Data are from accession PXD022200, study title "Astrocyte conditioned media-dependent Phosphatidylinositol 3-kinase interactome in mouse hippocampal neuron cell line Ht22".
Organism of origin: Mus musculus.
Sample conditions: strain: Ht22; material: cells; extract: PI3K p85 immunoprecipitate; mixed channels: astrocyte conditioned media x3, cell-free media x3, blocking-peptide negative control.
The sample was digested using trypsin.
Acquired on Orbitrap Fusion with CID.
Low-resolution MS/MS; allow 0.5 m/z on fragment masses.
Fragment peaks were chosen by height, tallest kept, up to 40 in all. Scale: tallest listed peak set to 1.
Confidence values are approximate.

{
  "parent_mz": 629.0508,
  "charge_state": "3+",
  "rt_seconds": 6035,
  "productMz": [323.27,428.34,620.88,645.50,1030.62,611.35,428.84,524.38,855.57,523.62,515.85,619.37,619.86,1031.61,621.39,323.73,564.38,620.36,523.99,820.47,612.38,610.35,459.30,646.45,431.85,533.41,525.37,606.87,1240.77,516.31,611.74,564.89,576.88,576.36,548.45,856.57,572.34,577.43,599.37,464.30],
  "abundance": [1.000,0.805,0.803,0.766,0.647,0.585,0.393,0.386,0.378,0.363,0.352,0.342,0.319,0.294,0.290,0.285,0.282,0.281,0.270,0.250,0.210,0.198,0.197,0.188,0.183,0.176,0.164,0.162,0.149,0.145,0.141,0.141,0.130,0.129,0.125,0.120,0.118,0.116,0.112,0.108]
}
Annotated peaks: y2 +PK(+304.21) (548.45) | y3 +P (645.50) | y3 2+ (323.27) | y5 +PL (855.57) | y5 2+ (428.34) | y7 2+ +PL (533.41) | b5 (820.47) | b6 2+ +P (459.30) | b7 +L (1030.62) | b7 2+ (515.85) | b8 2+ +P (564.38) | b9 +L (1240.77) | b9 2+ (620.88) | b3-NH3 (576.36) | y3 isotope (646.45) | y5 isotope (856.57) | b7 isotope (1031.61)
Putative peptide: (+304.21)-NSSNLPLPLPPK(+304.21), probable
Mass error: +0.6 ppm
Bonds covered: 6 of 11
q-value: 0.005
Observed mass: 1884.131 Da
Order not shown by the fragments: N1-L5, P11-K12